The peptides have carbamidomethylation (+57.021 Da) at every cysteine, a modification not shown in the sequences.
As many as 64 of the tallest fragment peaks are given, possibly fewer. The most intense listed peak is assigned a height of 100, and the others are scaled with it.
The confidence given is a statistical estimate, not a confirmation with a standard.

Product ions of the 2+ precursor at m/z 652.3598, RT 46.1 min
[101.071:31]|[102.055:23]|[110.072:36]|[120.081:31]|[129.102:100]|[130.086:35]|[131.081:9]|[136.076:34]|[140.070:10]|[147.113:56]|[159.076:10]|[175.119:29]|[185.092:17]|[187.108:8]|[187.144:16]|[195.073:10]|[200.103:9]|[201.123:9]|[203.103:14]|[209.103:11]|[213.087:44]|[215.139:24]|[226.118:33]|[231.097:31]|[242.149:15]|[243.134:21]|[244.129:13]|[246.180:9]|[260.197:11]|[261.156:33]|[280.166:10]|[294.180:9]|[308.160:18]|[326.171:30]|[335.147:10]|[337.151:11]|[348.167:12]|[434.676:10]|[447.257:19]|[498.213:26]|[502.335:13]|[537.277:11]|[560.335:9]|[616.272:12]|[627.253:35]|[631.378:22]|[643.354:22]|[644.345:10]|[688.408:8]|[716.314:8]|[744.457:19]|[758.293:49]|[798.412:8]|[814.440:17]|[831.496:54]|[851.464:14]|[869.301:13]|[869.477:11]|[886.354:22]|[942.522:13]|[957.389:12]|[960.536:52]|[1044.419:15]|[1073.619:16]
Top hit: ETIESLENKLK (confidence 0.99)
Theoretical neutral mass: 1302.7031 Da
Explained intensity: 41%
Bond coverage: 8 of 10
Protein match: Centrosomal protein of 135 kDa (CEP135, Q66GS9)
Position in protein: 636-646
Order not shown by the fragments: E1-T2, N8-K9
Peak labels:
[101.071:31] ?|[102.055:23] a1|[110.072:36] ?|[120.081:31] ?|[129.102:100] y1-H2O|[130.086:35] y1-NH3|[131.081:9] ?|[136.076:34] ?|[140.070:10] ?|[147.113:56] y1|[159.076:10] ?|[175.119:29] ?|[185.092:17] ?|[187.108:8] ?|[187.144:16] ?|[195.073:10] ?|[200.103:9] ?|[201.123:9] ?|[203.103:14] a2|[209.103:11] ?|[213.087:44] b2-H2O|[215.139:24] ?|[226.118:33] ?|[231.097:31] b2|[242.149:15] ?|[243.134:21] ?|[244.129:13] ?|[246.180:9] ?|[260.197:11] y2|[261.156:33] ?|[280.166:10] ?|[294.180:9] ?|[308.160:18] ?|[326.171:30] b3-H2O|[335.147:10] ?|[337.151:11] ?|[348.167:12] ?|[434.676:10] ?|[447.257:19] ?|[498.213:26] ?|[502.335:13] y4|[537.277:11] ?|[560.335:9] ?|[616.272:12] ?|[627.253:35] ?|[631.378:22] y5|[643.354:22] prec-H2O²⁺|[644.345:10] ?|[688.408:8] ?|[716.314:8] ?|[744.457:19] y6|[758.293:49] ?|[798.412:8] ?|[814.440:17] ?|[831.496:54] y7|[851.464:14] ?|[869.301:13] ?|[869.477:11] ?|[886.354:22] ?|[942.522:13] y8-H2O|[957.389:12] ?|[960.536:52] y8|[1044.419:15] ?|[1073.619:16] y9

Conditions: Sample from Homo sapiens. Recorded for this sample: material: ejaculated spermatozoa. Protein digestion was performed with trypsin. Fragmentation mode: HCD.